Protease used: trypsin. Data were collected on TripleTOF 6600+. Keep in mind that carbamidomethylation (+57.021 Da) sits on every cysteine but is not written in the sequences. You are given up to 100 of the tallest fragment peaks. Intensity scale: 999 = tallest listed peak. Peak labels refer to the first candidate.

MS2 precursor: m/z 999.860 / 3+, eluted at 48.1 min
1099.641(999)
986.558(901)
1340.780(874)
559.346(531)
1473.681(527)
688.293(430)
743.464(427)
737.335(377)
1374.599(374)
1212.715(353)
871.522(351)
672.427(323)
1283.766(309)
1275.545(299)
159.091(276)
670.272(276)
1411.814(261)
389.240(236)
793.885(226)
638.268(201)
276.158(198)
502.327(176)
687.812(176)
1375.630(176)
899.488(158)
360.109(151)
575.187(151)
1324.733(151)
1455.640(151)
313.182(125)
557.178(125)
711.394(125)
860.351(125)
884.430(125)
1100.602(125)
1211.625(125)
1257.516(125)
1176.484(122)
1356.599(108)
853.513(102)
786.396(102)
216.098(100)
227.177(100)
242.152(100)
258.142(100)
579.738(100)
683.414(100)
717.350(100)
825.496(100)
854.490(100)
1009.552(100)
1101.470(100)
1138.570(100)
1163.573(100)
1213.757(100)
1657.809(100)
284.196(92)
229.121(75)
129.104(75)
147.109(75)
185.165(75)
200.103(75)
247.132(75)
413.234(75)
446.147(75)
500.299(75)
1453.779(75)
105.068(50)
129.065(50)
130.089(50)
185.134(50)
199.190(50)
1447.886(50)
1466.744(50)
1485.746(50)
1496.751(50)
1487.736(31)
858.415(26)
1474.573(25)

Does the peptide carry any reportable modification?
No modification to report.

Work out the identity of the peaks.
[(129.07, "internal-AG"), (129.10, "y1-H2O"), (200.10, "internal-QA"), (216.10, "b2"), (227.18, "internal-LL"), (229.12, "internal-LD"), (242.15, "internal-LAG"), (258.14, "y2-H2O"), (276.16, "y2"), (284.20, "internal-VLA"), (389.24, "y3"), (446.15, "b4"), (502.33, "y4"), (557.18, "b5-H2O"), (559.35, "y5"), (575.19, "b5"), (670.27, "b6-H2O"), (672.43, "y6"), (743.46, "y7"), (853.51, "y8-H2O"), (854.49, "y8-NH3"), (871.52, "y8"), (986.56, "y9"), (1099.64, "y10"), (1176.48, "b12"), (1212.72, "y11"), (1257.52, "b13-H2O"), (1275.55, "b13"), (1283.77, "y12"), (1340.78, "y13"), (1356.60, "b14-H2O"), (1374.60, "b14"), (1411.81, "y14"), (1455.64, "b15-H2O"), (1473.68, "b15"), (1657.81, "b17")]

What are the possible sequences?
- SQDDEIGDGTTGVVVLAGALLDQALGLIEK [99%]

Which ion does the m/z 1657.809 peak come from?
m/z 1657.809 corresponds to b17, i.e. the first 17 residues (SQDDEIGDGTTGVVVLA), charge 1+.

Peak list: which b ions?
b2, b4, b5, b12, b13, b14, b15 and b17.